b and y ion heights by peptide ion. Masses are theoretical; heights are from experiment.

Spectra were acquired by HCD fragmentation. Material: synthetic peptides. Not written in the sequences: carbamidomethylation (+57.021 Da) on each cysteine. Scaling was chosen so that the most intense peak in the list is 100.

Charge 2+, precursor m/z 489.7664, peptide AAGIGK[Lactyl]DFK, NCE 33
666.346   100 y5
836.451   66 y7
143.081   32 b2
294.181   31 y2
147.113   31 y1
200.103   25 b3
409.208   18 y3
779.430   11 y6
907.488   9 y8
609.324   9 y4
313.187   4 b4
390.219   3 y6^2+

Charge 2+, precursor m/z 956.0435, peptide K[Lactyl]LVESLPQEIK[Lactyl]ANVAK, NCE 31
1169.652   100 y10
314.207   62 b2
413.276   35 b3
702.414   33 y6
1498.811   17 y13
542.318   17 b4
1282.737   14 y11
147.113   14 y1
502.298   13 y5
585.330   13 y10^2+
815.499   13 y7
742.435   10 b6
1072.600   8 y9
1597.880   6 y14
218.150   5 y2
629.350   5 b5
705.398   5 b11^2+
317.218   5 y3
431.261   3 y4
1369.769   2 y12
1409.789   2 b11
944.541   1 y8

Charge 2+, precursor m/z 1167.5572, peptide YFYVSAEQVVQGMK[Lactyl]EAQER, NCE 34
311.139   100 b2
1247.605   73 y10
1020.478   62 y8
1346.673   49 y11
1148.536   47 y9
474.202   42 b3
1761.844   35 y15
175.119   32 y1
503.257   32 y4
1474.732   26 y12
1603.774   23 y13
832.416   22 y6
1674.812   21 y14
632.300   17 y5
963.456   14 y7
432.220   11 y3
304.162   11 y2
573.271   8 b4
1087.510   5 b9
1860.912   4 y16
660.303   4 b5